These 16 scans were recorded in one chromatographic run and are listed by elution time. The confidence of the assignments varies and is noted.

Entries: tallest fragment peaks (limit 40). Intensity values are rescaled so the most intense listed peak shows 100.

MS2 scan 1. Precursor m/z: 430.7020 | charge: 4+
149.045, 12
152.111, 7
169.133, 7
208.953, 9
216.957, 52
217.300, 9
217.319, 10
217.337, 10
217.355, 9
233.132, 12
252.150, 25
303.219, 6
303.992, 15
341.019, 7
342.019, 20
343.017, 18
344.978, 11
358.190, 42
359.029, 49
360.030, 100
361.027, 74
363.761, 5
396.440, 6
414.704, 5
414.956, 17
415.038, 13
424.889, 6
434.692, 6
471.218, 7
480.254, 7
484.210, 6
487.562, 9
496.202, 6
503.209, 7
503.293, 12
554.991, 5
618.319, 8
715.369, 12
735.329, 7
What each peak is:
303.219 → y2
152.111 → y2++
503.293 → y4
252.150 → y4++
618.319 → y5
715.369 → y6
358.190 → y6++
503.209 → b9++
233.132 → a2
414.704 → parent-CH4SO++++
ID: M[Oxidation]LGGEEEKDPDAERK [90%]
Mods: oxidation on M1; Intensity explained: 21%; Taxon: Danio rerio; Observed mass: 1718.779 Da; Order not shown by the fragments: M1-D9, A12-E13, R14-K15

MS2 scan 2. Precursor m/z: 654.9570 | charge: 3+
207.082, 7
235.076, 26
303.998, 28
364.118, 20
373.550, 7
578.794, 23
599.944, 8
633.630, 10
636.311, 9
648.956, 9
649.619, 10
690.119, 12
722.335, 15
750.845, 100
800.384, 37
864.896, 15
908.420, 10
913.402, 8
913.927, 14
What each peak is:
578.794 → y11++
636.311 → y12++
722.335 → y14++
750.845 → y15++
800.384 → y16++
864.896 → y17++
908.420 → y18++
235.076 → b2
364.118 → b3
207.082 → a2
633.630 → parent-CH4SO+++
648.956 → parent-H2O+++
ID: M[Oxidation]SEVGGDDDRSSAVHAASR [90%]
Mods: oxidation on M1; Intensity explained: 76%; Taxon: Danio rerio; Observed mass: 1961.849 Da; Order not shown by the fragments: G6-D7, D9-R19

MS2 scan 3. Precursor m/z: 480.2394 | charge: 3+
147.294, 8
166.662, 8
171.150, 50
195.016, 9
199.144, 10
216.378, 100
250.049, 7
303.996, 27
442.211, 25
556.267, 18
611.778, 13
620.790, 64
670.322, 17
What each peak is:
442.211 → y7++
556.267 → y9++
620.790 → y10++
670.322 → y11++
199.144 → b2
611.778 → y10-H2O++
171.150 → a2
ID: VVELDEHNDGRR [90%]
Mods: none; Intensity explained: 55%; Taxon: Danio rerio; Observed mass: 1437.696 Da; Order not shown by the fragments: L4-D5, E6-R12

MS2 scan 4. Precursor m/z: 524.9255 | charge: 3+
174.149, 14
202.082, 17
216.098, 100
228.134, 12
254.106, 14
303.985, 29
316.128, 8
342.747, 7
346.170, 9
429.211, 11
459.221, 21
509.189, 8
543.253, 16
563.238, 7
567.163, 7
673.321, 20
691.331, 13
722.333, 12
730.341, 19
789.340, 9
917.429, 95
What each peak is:
691.331 → y6
346.170 → y6++
917.429 → y8
459.221 → y8++
673.321 → y12++
730.341 → y13++
228.134 → b2
429.211 → b4
543.253 → b5
202.082 → internal-NS
316.128 → internal-NSN
ID: INSNNIPEGSERDK [90%]
Mods: none; Intensity explained: 54%; Taxon: Danio rerio; Observed mass: 1571.755 Da; Order not shown by the fragments: S3-N4, P7-E8, G9-K14

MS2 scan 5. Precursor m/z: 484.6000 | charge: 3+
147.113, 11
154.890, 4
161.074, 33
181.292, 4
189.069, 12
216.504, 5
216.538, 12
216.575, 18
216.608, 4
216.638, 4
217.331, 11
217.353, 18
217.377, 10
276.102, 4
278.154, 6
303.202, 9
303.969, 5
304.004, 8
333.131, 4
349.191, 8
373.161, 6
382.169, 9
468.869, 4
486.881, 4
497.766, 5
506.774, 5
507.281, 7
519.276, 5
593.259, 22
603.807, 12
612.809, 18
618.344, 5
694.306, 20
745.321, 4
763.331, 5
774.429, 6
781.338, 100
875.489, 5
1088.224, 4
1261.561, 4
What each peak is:
147.113 → y1
303.202 → y3
519.276 → y5
618.344 → y6
774.429 → y8
875.489 → y9
506.774 → y10++
612.809 → y12++
603.807 → b12++
497.766 → y10-H2O++
ID: VKPDHTGVVTDGVK [99%]
Mods: none; Intensity explained: 18%; Taxon: Danio rerio; Observed mass: 1450.778 Da; Order not shown by the fragments: V1-K2, P3-D4, G7-V8, T10-D11
Probable co-eluting peptide: GMSTEDAMK [z=2] - b2 189.069, b3 276.102, y2 278.154, y3 349.191, y5 593.259, y6 694.306, y7 781.338

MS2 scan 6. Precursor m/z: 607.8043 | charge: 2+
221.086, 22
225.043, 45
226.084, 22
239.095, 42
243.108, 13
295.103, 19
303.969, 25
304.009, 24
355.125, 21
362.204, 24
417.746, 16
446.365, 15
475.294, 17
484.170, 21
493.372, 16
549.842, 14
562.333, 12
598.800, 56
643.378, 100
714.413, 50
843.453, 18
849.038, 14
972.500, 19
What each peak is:
362.204 → y3
475.294 → y4
643.378 → y6
714.413 → y7
843.453 → y8
972.500 → y9
243.108 → b2
226.084 → b2-NH3
355.125 → b3-NH3
484.170 → b4-NH3
598.800 → parent-H2O++
ID: QNEEAPALSQK [99%]
Mods: none; Intensity explained: 58%; Taxon: Danio rerio; Observed mass: 1213.594 Da; Order not shown by the fragments: Q1-N2, P6-A7, S9-K11

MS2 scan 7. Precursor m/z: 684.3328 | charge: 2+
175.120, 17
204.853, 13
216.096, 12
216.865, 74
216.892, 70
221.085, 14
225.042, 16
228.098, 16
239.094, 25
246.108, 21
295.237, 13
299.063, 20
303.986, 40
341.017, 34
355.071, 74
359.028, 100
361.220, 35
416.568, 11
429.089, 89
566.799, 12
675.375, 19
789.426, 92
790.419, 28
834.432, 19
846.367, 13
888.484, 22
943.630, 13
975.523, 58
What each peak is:
175.120 → y1
361.220 → y3
675.375 → y6
789.426 → y7
888.484 → y8
975.523 → y9
246.108 → b3
228.098 → b3-H2O
ID: SSAM[Oxidation]SVNSNISVR [99%]
Mods: oxidation on M4; Intensity explained: 29%; Taxon: Danio rerio; Observed mass: 1366.651 Da; Order not shown by the fragments: S1-A3, S8-I10, S11-V12

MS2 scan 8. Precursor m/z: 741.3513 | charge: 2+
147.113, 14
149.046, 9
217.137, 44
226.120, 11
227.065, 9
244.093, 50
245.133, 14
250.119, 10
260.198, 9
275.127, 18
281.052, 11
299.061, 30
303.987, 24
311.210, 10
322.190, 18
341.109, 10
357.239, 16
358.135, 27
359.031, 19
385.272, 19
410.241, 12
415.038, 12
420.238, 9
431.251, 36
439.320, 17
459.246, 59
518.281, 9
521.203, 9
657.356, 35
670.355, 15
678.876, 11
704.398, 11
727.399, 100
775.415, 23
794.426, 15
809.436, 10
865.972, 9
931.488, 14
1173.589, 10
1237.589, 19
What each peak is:
147.113 → y1
260.198 → y2
518.281 → y4
775.415 → y7
1237.589 → y11
245.133 → b2
217.137 → a2
ID: MLSNNM[Oxidation]ASVEELK [90%]
Mods: oxidation on M6; Intensity explained: 17%; Taxon: Danio rerio; Observed mass: 1480.688 Da; Order not shown by the fragments: M1-L2, S3-M6, A7-V9

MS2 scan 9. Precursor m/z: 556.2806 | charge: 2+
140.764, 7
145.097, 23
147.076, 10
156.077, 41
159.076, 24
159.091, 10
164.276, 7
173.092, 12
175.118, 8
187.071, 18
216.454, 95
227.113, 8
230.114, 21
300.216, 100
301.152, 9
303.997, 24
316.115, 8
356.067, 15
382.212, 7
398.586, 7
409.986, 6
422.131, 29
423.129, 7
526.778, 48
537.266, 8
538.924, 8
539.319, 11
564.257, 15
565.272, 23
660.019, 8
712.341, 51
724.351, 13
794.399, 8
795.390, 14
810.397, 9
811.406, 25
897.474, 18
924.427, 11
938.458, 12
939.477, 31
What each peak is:
175.118 → y1
565.272 → y5
712.341 → y6
811.406 → y7
939.477 → y9
173.092 → b2
230.114 → b3
301.152 → b4
382.212 → b5-H2O
145.097 → a2
ID: TAGAVFGEGFR [99%]
Mods: none; Intensity explained: 26%; Taxon: Danio rerio; Observed mass: 1110.547 Da; Order not shown by the fragments: T1-A2, G7-F10

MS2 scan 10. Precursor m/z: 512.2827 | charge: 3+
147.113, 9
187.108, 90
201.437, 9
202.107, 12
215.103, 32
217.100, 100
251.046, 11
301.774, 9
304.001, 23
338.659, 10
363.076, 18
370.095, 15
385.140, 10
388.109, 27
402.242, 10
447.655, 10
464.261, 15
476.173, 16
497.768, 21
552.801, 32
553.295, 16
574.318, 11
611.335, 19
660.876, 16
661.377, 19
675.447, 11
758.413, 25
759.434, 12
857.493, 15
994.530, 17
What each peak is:
402.242 → y4
758.413 → y7
857.493 → y8
994.530 → y9
497.768 → y9++
611.335 → y11++
660.876 → y12++
215.103 → b2
552.801 → y10-H2O++
553.295 → y10-NH3++
187.108 → a2
464.261 → internal-VVQH
661.377 → y12++ iso1
ID: DVVVQHVNIEGLGR [90%]
Mods: none; Intensity explained: 51%; Taxon: Danio rerio; Observed mass: 1533.826 Da; Order not shown by the fragments: D1-V2, V4-Q5, N8-E10, G11-R14

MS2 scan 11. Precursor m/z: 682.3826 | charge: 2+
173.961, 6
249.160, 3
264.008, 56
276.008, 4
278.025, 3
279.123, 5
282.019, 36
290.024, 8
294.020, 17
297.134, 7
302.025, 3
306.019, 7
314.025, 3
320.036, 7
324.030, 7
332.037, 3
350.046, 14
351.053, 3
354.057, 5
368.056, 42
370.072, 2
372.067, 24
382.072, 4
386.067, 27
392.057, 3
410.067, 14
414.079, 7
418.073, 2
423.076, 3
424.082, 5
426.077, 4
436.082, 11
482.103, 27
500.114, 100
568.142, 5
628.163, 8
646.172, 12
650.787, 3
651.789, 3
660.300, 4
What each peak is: no ion series assigned
ID: VDNHLLSPDILK [60%]
Observed mass: 1362.751 Da

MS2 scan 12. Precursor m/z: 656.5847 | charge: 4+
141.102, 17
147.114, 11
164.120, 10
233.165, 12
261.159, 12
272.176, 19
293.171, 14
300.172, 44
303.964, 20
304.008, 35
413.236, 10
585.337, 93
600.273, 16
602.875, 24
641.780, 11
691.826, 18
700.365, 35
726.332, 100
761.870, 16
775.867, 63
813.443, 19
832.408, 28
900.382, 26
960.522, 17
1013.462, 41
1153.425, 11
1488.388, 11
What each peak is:
147.114 → y1
585.337 → y5
293.171 → y5++
700.365 → y6
813.443 → y7
960.522 → y8
726.332 → b13++
775.867 → b14++
832.408 → b15++
233.165 → internal-LF-CO
261.159 → internal-LF
ID: LGHFDEALHTSQDVLFLDPQNVK [90%]
Mods: none; Intensity explained: 55%; Taxon: Danio rerio; Observed mass: 2622.310 Da; Order not shown by the fragments: L1-D13, P19-V22

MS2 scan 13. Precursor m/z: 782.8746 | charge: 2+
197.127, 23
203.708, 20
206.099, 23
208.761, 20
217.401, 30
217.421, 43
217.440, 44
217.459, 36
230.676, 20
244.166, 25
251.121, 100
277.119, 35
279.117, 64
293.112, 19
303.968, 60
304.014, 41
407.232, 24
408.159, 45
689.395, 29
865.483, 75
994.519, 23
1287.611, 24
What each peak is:
244.166 → y2
407.232 → y3
865.483 → y7
994.519 → y8
279.117 → b2
408.159 → b3
251.121 → a2
277.119 → internal-FE
293.112 → internal-EY
ID: MFEYEPTIFYPK [99%]
Mods: none; Intensity explained: 50%; Taxon: Danio rerio; Observed mass: 1563.735 Da; Order not shown by the fragments: M1-F2, P6-F9, P11-K12

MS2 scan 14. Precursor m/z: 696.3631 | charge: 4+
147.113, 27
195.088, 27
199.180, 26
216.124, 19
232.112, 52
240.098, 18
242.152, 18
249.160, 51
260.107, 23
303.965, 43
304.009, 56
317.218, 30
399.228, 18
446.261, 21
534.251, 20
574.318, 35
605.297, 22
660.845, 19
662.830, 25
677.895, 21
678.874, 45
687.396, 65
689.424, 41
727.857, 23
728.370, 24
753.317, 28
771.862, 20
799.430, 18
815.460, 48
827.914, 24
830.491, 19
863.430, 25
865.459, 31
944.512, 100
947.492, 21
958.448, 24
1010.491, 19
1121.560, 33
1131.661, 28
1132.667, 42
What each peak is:
147.113 → y1
317.218 → y3
446.261 → y4
574.318 → y5
687.396 → y6
815.460 → y7
944.512 → y8
534.251 → b4
605.297 → b5
727.857 → b14++
827.914 → b16++
863.430 → b17++
399.228 → y7-H2O++
249.160 → a2
ID: LYQEALALAHTAGDAEAIEQLQEGLK [90%]
Mods: none; Intensity explained: 41%; Taxon: Danio rerio; Observed mass: 2781.423 Da; Order not shown by the fragments: L1-E4, L6-D14, A15-E16, G24-L25

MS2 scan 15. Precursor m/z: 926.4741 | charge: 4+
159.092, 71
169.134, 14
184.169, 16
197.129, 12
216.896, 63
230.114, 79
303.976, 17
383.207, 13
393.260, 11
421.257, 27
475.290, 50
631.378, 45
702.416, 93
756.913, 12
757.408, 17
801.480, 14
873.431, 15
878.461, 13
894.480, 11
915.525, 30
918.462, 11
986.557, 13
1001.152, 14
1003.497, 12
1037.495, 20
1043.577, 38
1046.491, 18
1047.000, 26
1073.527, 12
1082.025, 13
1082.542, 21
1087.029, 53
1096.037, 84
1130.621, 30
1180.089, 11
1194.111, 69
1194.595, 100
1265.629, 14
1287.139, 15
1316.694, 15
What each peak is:
475.290 → y4
631.378 → y6
702.416 → y7
801.480 → y8
915.525 → y9
986.557 → y10
1043.577 → y11
1130.621 → y12
1316.694 → y13
756.913 → y15++
421.257 → b4
873.431 → b16++
1046.491 → b20++
1096.037 → b21++
1194.111 → b23++
1287.139 → b24++
1001.152 → b29+++
1037.495 → b20-H2O++
1087.029 → b21-H2O++
393.260 → a4
169.134 → internal-VP-CO
197.129 → internal-VP
383.207 → internal-PVW
159.092 → immonium W
757.408 → y15++ iso1
1047.000 → b20++ iso1
ID: LGIHPSSFNGWILGEHGDSSVPVWSGANVAGVSLQK [90%]
Mods: none; Intensity explained: 68%; Taxon: Danio rerio; Observed mass: 3701.867 Da; Order not shown by the fragments: L1-H4, P5-H16, G17-S20, P22-V23, G31-V32, S33-K36

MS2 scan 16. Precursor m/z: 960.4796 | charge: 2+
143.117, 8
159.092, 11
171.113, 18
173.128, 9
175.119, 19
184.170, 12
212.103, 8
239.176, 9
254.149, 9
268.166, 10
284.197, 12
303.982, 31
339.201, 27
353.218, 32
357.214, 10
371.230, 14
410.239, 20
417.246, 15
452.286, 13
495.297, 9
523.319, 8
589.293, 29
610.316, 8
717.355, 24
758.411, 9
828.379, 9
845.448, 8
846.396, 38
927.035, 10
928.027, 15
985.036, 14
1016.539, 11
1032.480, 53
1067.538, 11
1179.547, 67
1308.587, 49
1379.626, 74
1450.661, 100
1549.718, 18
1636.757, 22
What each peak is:
175.119 → y1
417.246 → y3
589.293 → y5
717.355 → y6
846.396 → y7
1032.480 → y8
1179.547 → y9
1308.587 → y10
1379.626 → y11
1450.661 → y12
1549.718 → y13
1636.757 → y14
171.113 → b2
284.197 → b3
371.230 → b4
828.379 → y7-H2O
353.218 → b4-H2O
452.286 → b5-H2O
523.319 → b6-H2O
143.117 → a2
159.092 → immonium W
ID: VALSVAAEFWEQGDLER [99%]
Mods: none; Intensity explained: 73%; Observed mass: 1918.945 Da; Order not shown by the fragments: V1-A2, G13-D14, L15-E16

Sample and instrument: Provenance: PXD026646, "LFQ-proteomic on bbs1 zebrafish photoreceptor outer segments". Taxon: Danio rerio. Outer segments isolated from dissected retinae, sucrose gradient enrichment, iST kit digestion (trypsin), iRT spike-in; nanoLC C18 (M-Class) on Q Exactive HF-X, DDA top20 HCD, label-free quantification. Experimental condition: material: photoreceptor outer segments (retina); genotype: wild type sibling; time: adult, 5 months; extract: sucrose gradient enriched outer segments. Proteolysis: trypsin. The method of fragmentation was HCD.